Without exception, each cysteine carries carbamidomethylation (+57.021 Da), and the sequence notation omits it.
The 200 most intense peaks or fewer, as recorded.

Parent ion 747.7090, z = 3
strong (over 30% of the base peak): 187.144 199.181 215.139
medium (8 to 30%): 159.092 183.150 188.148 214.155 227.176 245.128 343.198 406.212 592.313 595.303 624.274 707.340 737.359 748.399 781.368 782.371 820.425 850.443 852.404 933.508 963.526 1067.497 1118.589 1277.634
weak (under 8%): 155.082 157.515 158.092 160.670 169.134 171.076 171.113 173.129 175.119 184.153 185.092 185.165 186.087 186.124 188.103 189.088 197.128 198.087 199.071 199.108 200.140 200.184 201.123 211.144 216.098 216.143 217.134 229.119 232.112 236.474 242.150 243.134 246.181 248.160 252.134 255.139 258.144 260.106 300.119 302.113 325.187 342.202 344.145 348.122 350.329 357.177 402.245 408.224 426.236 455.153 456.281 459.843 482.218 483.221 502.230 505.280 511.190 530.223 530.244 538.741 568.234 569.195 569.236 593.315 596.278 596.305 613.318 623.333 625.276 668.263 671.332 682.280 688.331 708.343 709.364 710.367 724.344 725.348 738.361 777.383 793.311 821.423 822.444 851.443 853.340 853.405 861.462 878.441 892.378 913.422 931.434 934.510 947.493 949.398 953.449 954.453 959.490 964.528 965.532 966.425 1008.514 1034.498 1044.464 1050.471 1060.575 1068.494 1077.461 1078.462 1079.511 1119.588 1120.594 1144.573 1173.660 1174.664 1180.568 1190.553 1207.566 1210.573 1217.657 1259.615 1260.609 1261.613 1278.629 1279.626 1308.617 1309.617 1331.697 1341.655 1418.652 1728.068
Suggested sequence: TLQIDDSHNVGQILDSVCVK
Conf.: 0.99
Mods: only the fixed ones; Formula: C94H157N27O34S; Intensity explained: 37%; Bonds covered: 14 of 19; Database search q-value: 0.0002; Neutral mass: 2240.105 Da; Residues whose order the peaks leave open: T1-L2, D5-H8, V19-K20
Ions assigned:
187.144: a2+
188.148: a2+ isotope
197.128: b2-H2O+
215.139: b2+
216.143: b2+ isotope
246.181: y2+
325.187: b3-H2O+
342.202: internal ILD
343.198: b3+
344.145: internal IDD
357.177: internal QID
406.212: y3+
455.153: internal DDSH
456.281: b4+
505.280: y4+
592.313: y5+
593.315: y5+ isotope
707.340: y6+
708.343: y6+ isotope
820.425: y7+
821.423: y7+ isotope
933.508: y8+
934.510: y8+ isotope
1118.589: y10+
1119.588: y10+ isotope
1120.594: y10+ 2nd isotope
1180.568: b11+
1217.657: y11+
1308.617: b12+
1309.617: b12+ isotope
1331.697: y12+

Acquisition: The protease used was trypsin. Note that the instrument was Q Exactive.